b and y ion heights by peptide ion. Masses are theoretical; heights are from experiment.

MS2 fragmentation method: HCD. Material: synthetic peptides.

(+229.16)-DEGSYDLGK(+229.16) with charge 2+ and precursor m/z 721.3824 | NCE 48
345.1971[100%] b1
376.2757[23%] y1
433.2972[32%] y2
474.2397[33%] b2
531.2612[22%] b3
546.3813[23%] y3
618.2932[24%] b4
661.4082[5%] y4
781.3566[6%] b5
896.3835[31%] b6

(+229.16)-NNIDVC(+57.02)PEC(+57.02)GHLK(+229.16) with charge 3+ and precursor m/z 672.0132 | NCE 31
313.7130[41%] y3++
342.2237[6%] y4++
376.2757[76%] y1
422.2390[35%] y5++
486.7603[6%] y6++
489.3598[71%] y2
535.2867[100%] y7++
571.3401[6%] b3
615.3021[29%] y8++
626.4187[24%] y3
664.8362[18%] y9++
683.4402[41%] y4
686.3671[82%] b4
763.3399[41%] b11++
785.4355[71%] b5
819.8819[18%] b12++
843.4708[35%] y5
945.4661[94%] b6
972.5134[6%] y6
1069.5662[47%] y7
1171.5615[29%] b8
1388.6136[18%] b10

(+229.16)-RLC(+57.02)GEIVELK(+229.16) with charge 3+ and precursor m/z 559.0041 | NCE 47
193.6393[9%] b1++
250.1813[1%] b2++
330.1967[4%] b3++
358.7074[9%] b4++
376.2757[66%] y1
386.2713[10%] b1
423.2287[100%] b5++
479.7707[17%] b6++
489.3598[44%] y2
499.3554[7%] b2
529.3049[12%] b7++
593.8262[6%] b8++
618.4024[28%] y3
659.3860[1%] b3
716.4075[6%] b4
717.4708[12%] y4
830.5549[1%] y5
845.4501[35%] b5
958.5342[6%] b6
1057.6025[1%] b7
1186.6451[3%] b8

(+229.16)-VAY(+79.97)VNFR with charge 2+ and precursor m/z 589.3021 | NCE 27
175.1190[100%] y1
322.1874[60%] y2
329.2386[94%] b1
400.2757[24%] b2
436.2303[8%] y3
535.2987[6%] y4
643.3054[37%] b3
742.3738[24%] b4
778.3284[8%] y5
849.3655[67%] y6
856.4167[68%] b5
1003.4852[45%] b6